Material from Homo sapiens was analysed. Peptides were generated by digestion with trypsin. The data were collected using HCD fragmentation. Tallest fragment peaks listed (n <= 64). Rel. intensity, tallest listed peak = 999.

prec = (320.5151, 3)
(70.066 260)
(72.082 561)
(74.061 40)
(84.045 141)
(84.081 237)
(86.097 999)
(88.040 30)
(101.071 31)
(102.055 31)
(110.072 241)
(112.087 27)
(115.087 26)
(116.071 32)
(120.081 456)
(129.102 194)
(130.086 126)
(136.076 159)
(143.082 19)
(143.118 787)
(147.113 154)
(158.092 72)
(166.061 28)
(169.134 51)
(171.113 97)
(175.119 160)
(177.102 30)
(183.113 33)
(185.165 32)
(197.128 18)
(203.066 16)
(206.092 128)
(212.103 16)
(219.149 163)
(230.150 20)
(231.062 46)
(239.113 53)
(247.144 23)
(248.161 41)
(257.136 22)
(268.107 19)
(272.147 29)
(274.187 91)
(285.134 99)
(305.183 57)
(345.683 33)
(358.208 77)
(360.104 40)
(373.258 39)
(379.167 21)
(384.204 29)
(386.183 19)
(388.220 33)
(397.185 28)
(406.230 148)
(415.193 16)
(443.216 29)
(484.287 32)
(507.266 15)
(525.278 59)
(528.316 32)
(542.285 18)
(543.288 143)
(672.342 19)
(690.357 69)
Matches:
* GLVFHTGTK - 0.99
Modified residues: none
Molecular formula: C44H70N12O12
Share of listed intensity explained: 73%
Bonds covered: 7 of 8
Observed mass: 958.523 Da
Peak identities: imm. L/I at 86.097 | a(2) at 143.118 | imm. V at 72.082 | imm. F at 120.081 | imm. H at 110.072 | imm. K-NH3 at 84.081 | y(1)-H2O at 129.102 | internal-VF-CO at 219.149 | y(1) at 147.113 | y(4) at 406.230 | y(5) at 543.288 | y(1)-NH3 at 130.086 | internal-FH at 285.134 | b(2) at 171.113 | y(6) at 690.357 | y(5)-H2O at 525.278 | y(3) at 305.183 | internal-HT at 239.113 | y(2) at 248.161 | y(1)²⁺ at 74.061 | y(4)-H2O at 388.220 | y(6)²⁺ at 345.683 | y(2)-NH3²⁺ at 116.071 | y(5)²⁺ at 272.147 | internal-VFH at 384.204 | internal-HTGT at 397.185 | internal-VF at 247.144 | y(2)-H2O at 230.150 | internal-FHT at 386.183 | y(6)-H2O at 672.342